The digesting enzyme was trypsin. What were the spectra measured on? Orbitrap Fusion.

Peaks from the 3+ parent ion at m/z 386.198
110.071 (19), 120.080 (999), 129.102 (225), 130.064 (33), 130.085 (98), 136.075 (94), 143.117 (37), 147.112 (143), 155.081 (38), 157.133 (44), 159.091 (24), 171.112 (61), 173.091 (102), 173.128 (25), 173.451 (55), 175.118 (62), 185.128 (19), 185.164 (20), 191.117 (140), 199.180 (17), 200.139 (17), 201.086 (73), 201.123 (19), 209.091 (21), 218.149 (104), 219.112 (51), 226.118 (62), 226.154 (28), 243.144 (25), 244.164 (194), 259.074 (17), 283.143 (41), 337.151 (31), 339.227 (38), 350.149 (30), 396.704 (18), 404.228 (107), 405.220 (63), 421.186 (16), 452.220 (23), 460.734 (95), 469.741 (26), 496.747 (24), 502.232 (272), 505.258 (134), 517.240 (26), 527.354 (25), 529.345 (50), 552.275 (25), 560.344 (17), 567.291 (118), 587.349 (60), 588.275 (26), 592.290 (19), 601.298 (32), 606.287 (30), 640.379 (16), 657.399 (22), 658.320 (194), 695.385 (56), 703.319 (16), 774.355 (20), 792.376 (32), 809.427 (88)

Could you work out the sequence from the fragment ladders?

Precursor m/z 386.198 at 3+ works out to 1155.572 Da neutral mass.

Take water plus a proton (19.018) as the start and read the y series from the C-terminus:
y1 147.112: +128.094 = K
y2 218.149: +71.037 = A
y3 404.228: +186.079 = W
y4 567.291: +163.063 = Y
y5 695.385: +128.094 = K
y6 809.427: +114.042 = N
Last y ion to MH+: 347.15 = an unread stretch

These steps get as far as (347.15 Da)NKYWAK, leaving the gaps open.

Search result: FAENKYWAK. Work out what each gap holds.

347.15 = FAE (calculated 347.148)
The peptide's calculated mass is 1155.571 Da.

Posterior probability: 99%
Peak annotations: imm(F) at 120.080 | y1-H2O at 129.102 | y1-NH3 at 130.085 | imm(Y) at 136.075 | y1 at 147.112 | imm(W) at 159.091 | internal AE-CO at 173.091 | a2 at 191.117 | y2-H2O at 200.139 | internal AE at 201.086 | y2-NH3 at 201.123 | y2 at 218.149 | b2 at 219.112 | internal NK at 243.144 | internal YW at 350.149 | y6-NH3 2+ at 396.704 | y3 at 404.228 | y6 2+ at 405.220 | internal YWA at 421.186 | y7-H2O 2+ at 460.734 | y7 2+ at 469.741 | y8-NH3 2+ at 496.747 | y8 2+ at 505.258 | y4 at 567.291 | internal NKYW at 592.290 | y5 at 695.385 | y6 at 809.427